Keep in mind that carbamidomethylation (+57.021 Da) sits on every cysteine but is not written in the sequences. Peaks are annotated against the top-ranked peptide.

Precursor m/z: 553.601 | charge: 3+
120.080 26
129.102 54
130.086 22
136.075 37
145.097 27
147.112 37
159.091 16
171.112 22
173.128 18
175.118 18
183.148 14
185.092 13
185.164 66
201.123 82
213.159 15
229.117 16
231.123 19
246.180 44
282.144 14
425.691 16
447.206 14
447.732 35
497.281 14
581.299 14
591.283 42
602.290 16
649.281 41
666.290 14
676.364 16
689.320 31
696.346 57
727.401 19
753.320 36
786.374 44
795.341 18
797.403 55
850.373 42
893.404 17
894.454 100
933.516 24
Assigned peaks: 201.123 a2; 129.102 y1-H2O; 786.374 y7-CH4SO; 591.283 b5-H2O; 850.373 y7; 147.112 y1; 753.320 y6; 689.320 y6-CH4SO; 130.086 y1-NH3; 159.091 imm(W); 425.691 y7^2; 229.117 b2; 602.290 y5-CH4SO; 666.290 y5
Ranked matches:
#1 DIDKHSLPSADM[Oxidation]WK, probable, 90%
PTMs: oxidation on M12
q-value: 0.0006
Measured neutral mass: 1657.781 Da
Stretches of unproven order: D1-I2, D3-L7, A10-W13

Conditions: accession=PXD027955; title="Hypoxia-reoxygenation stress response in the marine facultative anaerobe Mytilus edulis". The sample under study is from Mytilus edulis. Sample details: material: digestive gland mitochondria; extract: phosphoprotein enrichment; treatment: normoxic control. Proteolysis was carried out with trypsin. MS used: Q Exactive.